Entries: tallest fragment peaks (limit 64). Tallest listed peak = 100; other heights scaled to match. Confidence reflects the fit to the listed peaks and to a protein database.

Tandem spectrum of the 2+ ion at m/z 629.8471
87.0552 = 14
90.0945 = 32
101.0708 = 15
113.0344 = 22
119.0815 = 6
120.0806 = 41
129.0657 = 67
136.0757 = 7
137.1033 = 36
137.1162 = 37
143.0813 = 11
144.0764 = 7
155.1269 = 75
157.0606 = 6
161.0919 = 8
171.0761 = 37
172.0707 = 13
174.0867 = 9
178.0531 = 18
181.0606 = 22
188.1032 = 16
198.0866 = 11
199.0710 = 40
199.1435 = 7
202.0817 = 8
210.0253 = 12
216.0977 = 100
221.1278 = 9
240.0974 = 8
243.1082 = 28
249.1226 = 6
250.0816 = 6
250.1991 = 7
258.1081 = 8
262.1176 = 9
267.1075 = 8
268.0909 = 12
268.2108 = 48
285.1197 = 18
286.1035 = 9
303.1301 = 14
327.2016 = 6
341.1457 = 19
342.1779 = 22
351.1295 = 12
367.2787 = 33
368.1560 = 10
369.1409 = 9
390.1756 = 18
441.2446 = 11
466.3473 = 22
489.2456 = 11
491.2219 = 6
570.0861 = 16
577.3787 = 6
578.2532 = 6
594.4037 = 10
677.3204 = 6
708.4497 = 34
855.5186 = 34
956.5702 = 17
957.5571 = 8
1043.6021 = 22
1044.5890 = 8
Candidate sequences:
1. TNSTFNQVVLK[Label:13C(6)15N(2)] (prob. 99%)
Mods: a heavy SILAC label on K11 | Chemical formula: C49[13C]6H91N13[15N]2O18 | Theoretical neutral mass: 1257.6809 Da | Mass error: -1.0 ppm | Backbone bonds with an ion: 9 of 10 | Source protein: Large ribosomal subunit protein eL18 (RPL18, Q07020) | Measured neutral mass: 1257.680 Da | Order taken from the database: T1-N2
Peak assignments: 87.0552 [imm. N]; 101.0708 [imm. Q]; 120.0806 [imm. F]; 137.1162 [y1-H2O]; 155.1269 [y1]; 174.0867 [int. NS-CO]; 188.1032 [a2]; 198.0866 [b2-H2O]; 199.0710 [b2-NH3]; 199.1435 [int. VV]; 202.0817 [int. NS]; 216.0977 [b2]; 221.1278 [int. TF-CO]; 243.1082 [int. NQ]; 249.1226 [int. TF]; 250.1991 [y2-H2O]; 262.1176 [int. FN]; 268.2108 [y2]; 285.1197 [b3-H2O]; 286.1035 [b3-NH3]; 303.1301 [b3]; 327.2016 [int. QVV]; 342.1779 [int. NQV]; 367.2787 [y3]; 390.1756 [int. FNQ]; 441.2446 [int. NQVV]; 466.3473 [y4]; 489.2456 [int. FNQV]; 491.2219 [int. TFNQ]; 577.3787 [y5-NH3]; 594.4037 [y5]; 708.4497 [y6]; 855.5186 [y7]; 956.5702 [y8]; 1043.6021 [y9]

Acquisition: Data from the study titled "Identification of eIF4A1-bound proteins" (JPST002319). Sample origin: Homo sapiens. Proteins were cut into peptides with trypsin. Instrument of acquisition: Q Exactive.